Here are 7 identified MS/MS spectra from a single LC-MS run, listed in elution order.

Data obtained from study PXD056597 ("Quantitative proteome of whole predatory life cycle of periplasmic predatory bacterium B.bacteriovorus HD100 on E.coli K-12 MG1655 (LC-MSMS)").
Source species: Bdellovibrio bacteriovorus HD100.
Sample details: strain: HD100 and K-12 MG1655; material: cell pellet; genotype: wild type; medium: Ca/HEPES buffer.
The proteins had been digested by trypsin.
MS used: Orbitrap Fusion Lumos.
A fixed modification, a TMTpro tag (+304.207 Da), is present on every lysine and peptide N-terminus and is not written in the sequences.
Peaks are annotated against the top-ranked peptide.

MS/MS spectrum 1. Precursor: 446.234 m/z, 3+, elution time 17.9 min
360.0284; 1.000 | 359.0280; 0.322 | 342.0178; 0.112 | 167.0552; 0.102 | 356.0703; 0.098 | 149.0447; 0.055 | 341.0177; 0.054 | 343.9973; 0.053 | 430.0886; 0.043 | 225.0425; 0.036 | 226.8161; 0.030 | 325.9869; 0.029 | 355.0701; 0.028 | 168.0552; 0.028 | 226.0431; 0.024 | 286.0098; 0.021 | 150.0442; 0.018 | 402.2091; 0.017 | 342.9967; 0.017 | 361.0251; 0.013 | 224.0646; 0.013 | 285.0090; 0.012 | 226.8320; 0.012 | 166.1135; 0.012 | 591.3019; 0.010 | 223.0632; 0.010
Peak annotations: 166.11 -> y2^2 +RR, 402.21 -> y8^2, 591.30 -> b3 +NDG
Rank 1: NDGASAADRR
Confidence: very likely, 90%
Bond coverage: 3 of 9; Source protein: carbonic anhydrase (Bd1735, Q6MMA1)

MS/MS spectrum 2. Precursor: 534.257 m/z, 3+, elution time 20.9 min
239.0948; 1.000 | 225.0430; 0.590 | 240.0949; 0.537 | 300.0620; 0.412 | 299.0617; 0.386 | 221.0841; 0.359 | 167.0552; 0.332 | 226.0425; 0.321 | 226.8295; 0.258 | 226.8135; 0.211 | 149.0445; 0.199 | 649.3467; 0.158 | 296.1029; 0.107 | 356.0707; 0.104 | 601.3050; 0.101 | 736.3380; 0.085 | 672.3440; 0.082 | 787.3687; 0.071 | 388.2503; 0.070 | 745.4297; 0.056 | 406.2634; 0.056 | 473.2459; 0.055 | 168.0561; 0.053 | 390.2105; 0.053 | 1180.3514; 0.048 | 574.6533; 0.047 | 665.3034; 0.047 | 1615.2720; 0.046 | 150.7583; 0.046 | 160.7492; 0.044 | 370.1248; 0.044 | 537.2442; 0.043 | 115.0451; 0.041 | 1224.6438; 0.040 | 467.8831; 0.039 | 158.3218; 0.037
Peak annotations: 390.21 -> y3 +QSR, 537.24 -> y4 +M(+15.99), 665.30 -> y5 +Q, 736.34 -> y6 +A, 406.26 -> b1 +T, 649.35 -> b3 +QD, 473.25 -> y4-CH4SO, 601.31 -> y5-CH4SO, 672.34 -> y6-CH4SO, 787.37 -> y7-CH4SO
Rank 1: TQDTDAQM(+15.99)QSR
Confidence: very likely, 90%
Bond coverage: 6 of 10; Source protein: Membrane protein necessary for nodulation/competitiveness (nfeD, Q6MKS8)

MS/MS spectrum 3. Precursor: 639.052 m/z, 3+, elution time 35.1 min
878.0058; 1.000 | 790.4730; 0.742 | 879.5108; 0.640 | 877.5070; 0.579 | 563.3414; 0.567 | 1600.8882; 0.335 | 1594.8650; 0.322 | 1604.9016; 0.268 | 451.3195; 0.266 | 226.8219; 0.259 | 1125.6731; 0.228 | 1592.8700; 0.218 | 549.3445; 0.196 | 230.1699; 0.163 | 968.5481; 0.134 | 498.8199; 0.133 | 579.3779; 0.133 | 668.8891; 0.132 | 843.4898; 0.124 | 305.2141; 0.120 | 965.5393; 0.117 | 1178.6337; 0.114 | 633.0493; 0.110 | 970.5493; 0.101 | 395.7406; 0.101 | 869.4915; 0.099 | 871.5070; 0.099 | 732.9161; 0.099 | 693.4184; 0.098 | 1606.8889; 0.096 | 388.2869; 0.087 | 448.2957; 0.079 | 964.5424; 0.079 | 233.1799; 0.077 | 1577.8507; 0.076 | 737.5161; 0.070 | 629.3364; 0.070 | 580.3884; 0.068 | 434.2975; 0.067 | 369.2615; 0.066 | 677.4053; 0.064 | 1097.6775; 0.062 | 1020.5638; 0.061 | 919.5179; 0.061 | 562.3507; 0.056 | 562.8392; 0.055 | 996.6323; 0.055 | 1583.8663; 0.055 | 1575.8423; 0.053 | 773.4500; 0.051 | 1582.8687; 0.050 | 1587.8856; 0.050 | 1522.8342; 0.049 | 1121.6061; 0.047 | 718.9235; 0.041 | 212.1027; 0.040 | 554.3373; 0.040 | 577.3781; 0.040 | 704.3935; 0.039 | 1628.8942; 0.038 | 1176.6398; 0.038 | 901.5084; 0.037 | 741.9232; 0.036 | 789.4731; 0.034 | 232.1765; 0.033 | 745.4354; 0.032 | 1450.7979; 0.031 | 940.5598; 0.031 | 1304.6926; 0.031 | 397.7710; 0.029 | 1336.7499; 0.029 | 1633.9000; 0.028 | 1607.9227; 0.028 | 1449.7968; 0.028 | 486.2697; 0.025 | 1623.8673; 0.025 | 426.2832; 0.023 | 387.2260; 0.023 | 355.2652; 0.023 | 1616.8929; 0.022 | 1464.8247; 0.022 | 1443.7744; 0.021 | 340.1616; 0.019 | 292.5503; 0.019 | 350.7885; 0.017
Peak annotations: 451.32 -> y1 +K, 579.38 -> y2 +Q, 693.42 -> y3 +N, 790.47 -> y4 +P, 395.74 -> y4^2, 919.52 -> y5 +E, 1020.56 -> y6 +T, 1121.61 -> y7 +T, 1178.63 -> y8 +G, 737.52 -> b1 +K, 369.26 -> b1^2, 397.77 -> b2^2 +G, 448.30 -> b3^2 +T, 996.63 -> b4 +T, 498.82 -> b4^2, 1125.67 -> b5 +E, 563.34 -> b5^2, 668.89 -> b7^2 +PN, 1464.82 -> b8 +Q, 732.92 -> b8^2, 434.30 -> y1-NH3, 562.35 -> y2-NH3, 773.45 -> y4-NH3, 387.23 -> y4-NH3^2, 901.51 -> y5-H2O, 554.34 -> b5-H2O^2, 1097.68 -> a5, 633.05 -> prec-H2O^3, 340.16 -> int(PNQ), 305.21 -> intact tag
Rank 1: KGTTEPNQK
Confidence: near certain, 99%
Bond coverage: 8 of 8; Source protein: Iron-sulfur cluster-binding protein (Bd2614, Q6MK02)

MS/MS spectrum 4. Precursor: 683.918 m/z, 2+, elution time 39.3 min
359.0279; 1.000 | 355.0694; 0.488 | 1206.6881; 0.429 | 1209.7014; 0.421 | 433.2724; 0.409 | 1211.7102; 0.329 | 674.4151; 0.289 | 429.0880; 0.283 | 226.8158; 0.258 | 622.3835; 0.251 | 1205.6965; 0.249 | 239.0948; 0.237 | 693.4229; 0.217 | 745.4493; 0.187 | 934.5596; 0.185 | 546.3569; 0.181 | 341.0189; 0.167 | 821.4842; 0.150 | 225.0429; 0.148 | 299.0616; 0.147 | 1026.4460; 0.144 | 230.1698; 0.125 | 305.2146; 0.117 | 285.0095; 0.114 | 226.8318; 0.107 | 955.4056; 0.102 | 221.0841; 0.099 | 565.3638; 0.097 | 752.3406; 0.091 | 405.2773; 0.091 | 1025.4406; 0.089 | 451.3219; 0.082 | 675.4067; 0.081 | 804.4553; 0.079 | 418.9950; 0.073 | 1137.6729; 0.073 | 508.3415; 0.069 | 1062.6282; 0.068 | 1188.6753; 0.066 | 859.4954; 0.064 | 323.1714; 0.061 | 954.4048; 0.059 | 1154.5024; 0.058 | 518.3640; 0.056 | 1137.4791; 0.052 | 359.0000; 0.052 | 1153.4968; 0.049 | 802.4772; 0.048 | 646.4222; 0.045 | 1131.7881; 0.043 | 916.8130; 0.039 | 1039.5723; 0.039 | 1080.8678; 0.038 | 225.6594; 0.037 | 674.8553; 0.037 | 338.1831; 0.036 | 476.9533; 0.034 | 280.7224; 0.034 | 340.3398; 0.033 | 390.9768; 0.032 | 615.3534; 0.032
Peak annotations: 451.32 -> y1 +K, 508.34 -> y2 +G, 565.36 -> y3 +G, 622.38 -> y4 +G, 693.42 -> y5 +A, 821.48 -> y6 +Q, 934.56 -> y7 +I, 433.27 -> b1 +Q, 546.36 -> b2 +I, 674.42 -> b3 +Q, 745.45 -> b4 +A, 802.48 -> b5 +G, 859.50 -> b6 +G, 804.46 -> y6-NH3, 405.28 -> a1, 518.36 -> a2, 646.42 -> a3, 675.41 -> prec-NH3^2, 305.21 -> intact tag
Rank 1: QIQAGGGK
Confidence: near certain, 99%
Bond coverage: 7 of 7; Source protein: ATP-dependent zinc metalloprotease FtsH 1 (ftsH1, Q6MLS7)

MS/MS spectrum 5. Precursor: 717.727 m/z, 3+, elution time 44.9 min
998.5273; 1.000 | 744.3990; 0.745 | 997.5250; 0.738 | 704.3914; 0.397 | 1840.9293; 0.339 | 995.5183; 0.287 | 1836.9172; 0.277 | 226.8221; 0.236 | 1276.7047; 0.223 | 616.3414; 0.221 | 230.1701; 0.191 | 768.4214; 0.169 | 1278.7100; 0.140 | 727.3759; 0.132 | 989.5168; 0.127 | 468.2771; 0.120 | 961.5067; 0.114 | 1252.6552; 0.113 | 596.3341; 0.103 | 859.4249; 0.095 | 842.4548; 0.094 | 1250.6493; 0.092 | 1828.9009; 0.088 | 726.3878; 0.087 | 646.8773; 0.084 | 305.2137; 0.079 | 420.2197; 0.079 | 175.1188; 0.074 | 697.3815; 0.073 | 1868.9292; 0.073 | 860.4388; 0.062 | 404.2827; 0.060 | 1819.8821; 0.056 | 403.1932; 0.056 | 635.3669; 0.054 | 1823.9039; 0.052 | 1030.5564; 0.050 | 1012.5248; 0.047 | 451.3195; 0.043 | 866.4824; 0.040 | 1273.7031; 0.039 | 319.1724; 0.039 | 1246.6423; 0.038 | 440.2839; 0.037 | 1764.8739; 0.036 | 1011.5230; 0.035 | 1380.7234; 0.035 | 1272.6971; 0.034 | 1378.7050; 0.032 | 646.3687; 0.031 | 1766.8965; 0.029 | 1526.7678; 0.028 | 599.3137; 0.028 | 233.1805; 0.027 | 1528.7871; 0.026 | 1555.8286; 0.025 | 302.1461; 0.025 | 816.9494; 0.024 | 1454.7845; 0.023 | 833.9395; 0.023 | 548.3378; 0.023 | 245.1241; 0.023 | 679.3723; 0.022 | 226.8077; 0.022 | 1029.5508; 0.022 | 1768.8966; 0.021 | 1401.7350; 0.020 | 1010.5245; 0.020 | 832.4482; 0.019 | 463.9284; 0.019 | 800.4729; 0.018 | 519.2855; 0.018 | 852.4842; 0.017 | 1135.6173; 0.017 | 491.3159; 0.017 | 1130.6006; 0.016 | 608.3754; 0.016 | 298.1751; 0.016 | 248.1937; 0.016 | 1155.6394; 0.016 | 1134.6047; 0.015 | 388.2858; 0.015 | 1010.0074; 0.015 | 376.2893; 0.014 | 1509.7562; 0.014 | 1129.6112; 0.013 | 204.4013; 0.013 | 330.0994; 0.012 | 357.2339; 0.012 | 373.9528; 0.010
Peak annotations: 175.12 -> y1 +R, 319.17 -> y3 +GS, 420.22 -> y4 +T, 519.29 -> y5 +V, 616.34 -> y6 +P, 744.40 -> y7 +Q, 859.42 -> y8 +D, 646.37 -> y9^2 +K, 1454.78 -> y10 +Y, 1555.83 -> y11 +T, 842.45 -> y12^2 +Q, 468.28 -> b1 +Y, 596.33 -> b2 +Q, 697.38 -> b3 +T, 860.44 -> b4 +Y, 646.88 -> b5^2 +K, 704.39 -> b6^2 +D, 768.42 -> b7^2 +Q, 816.95 -> b8^2 +P, 866.48 -> b9^2 +V, 245.12 -> y2-NH3, 302.15 -> y3-NH3, 403.19 -> y4-NH3, 599.31 -> y6-NH3, 726.39 -> y7-H2O, 727.38 -> y7-NH3, 1273.70 -> y9-H2O, 833.94 -> y12-NH3^2, 679.37 -> b3-H2O, 440.28 -> a1, 832.45 -> a4, 298.18 -> int(PVT), 305.21 -> intact tag
Rank 1: YQTYKDQPVTGSR
Confidence: near certain, 99%
Bond coverage: 11 of 12; Source protein: Uncharacterized protein (Bd0414, Q6MQP6)

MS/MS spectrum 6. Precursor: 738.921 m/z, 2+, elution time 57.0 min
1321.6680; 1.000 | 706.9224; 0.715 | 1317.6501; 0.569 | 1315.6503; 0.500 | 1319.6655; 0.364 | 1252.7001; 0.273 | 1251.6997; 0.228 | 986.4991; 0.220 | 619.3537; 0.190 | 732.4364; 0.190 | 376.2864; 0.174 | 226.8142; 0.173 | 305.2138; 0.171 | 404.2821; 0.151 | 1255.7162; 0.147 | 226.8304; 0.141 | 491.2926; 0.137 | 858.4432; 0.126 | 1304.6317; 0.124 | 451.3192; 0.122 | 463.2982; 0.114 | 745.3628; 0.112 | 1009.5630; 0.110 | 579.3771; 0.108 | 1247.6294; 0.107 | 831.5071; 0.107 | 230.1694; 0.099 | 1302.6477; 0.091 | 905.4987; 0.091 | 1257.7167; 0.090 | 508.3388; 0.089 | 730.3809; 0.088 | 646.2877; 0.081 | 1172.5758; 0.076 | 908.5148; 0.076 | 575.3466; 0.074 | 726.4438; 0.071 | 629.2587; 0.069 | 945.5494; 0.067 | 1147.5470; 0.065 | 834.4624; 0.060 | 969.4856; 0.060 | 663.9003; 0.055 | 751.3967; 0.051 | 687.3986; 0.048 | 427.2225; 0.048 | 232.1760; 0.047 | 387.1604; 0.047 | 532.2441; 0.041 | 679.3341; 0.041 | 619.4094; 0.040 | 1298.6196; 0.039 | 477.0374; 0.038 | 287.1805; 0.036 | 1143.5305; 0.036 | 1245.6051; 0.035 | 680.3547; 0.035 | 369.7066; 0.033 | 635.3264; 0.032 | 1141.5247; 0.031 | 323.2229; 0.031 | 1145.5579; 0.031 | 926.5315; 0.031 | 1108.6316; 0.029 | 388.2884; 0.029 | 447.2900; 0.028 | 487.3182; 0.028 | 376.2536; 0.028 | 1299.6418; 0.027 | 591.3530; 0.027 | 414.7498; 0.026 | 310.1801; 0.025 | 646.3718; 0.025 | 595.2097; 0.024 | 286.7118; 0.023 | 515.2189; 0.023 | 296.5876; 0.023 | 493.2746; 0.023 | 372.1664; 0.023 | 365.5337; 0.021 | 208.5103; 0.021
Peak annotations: 451.32 -> y1 +K, 508.34 -> y2 +G, 579.38 -> y3 +A, 726.44 -> y4 +F, 926.53 -> y6 +EA, 404.28 -> b1 +V, 680.35 -> b3 +M(+15.99)E, 751.40 -> b4 +A, 908.51 -> y6-H2O, 1009.56 -> y7-CH4SO, 487.32 -> b2-CH4SO, 687.40 -> b4-CH4SO, 834.46 -> b5-CH4SO, 905.50 -> b6-CH4SO, 376.29 -> a1, 706.92 -> prec-CH4SO^2, 305.21 -> intact tag
Rank 1: VM(+15.99)EAFAGK
Confidence: very likely, 90%
Bond coverage: 7 of 7; Source protein: fructose-bisphosphate aldolase (fba, Q6MKP8)
Likely co-fragmented peptide: WQIVNQNDR/2 at m/z 738.90, with 532.24 -> y4, 619.35 -> b2, 646.29 -> y5, 732.44 -> b3, 831.51 -> b4, 858.44 -> y7, 945.55 -> b5, 986.50 -> y8

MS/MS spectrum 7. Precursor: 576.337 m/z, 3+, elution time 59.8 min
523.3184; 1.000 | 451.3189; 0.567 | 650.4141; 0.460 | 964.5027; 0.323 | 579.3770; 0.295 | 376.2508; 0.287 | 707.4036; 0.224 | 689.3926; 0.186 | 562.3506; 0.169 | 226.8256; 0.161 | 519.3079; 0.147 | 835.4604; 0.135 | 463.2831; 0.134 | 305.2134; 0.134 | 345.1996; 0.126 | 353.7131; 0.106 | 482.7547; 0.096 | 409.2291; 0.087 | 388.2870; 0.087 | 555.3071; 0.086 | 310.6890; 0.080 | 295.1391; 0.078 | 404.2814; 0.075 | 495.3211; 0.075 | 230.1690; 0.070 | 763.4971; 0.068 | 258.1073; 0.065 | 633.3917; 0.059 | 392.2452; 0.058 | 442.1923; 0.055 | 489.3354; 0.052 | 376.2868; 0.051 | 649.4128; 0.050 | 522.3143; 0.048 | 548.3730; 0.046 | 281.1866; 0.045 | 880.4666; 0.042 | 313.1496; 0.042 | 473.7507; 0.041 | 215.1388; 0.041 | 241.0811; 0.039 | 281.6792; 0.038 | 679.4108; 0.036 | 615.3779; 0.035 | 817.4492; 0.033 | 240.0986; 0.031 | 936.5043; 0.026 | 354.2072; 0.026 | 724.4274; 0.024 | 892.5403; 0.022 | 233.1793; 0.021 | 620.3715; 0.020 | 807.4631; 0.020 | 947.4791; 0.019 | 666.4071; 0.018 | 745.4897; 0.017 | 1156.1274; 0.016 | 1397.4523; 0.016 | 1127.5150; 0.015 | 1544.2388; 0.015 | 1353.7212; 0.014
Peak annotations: 451.32 -> y1 +K, 579.38 -> y2 +Q, 650.41 -> y3 +A, 763.50 -> y4 +I, 892.54 -> y5 +E, 376.25 -> b1 +A, 523.32 -> b2 +F, 620.37 -> b3 +P, 707.40 -> b4 +S, 835.46 -> b5 +Q, 964.50 -> b6 +E, 562.35 -> y2-NH3, 281.68 -> y2-NH3^2, 633.39 -> y3-NH3, 745.49 -> y4-H2O, 689.39 -> b4-H2O, 817.45 -> b5-H2O, 947.48 -> b6-NH3, 495.32 -> a2, 679.41 -> a4, 807.46 -> a5, 936.50 -> a6, 240.10 -> int(QE-H2O), 258.11 -> int(QE), 295.14 -> int(PSQ-H2O), 313.15 -> int(PSQ), 442.19 -> int(PSQE), 305.21 -> intact tag
Rank 1: AFPSQEIAQK
Confidence: near certain, 99%
Bond coverage: 9 of 9; Source protein: Putative 2-nitropropane dioxygenase (Bd1705, Q6MMD1)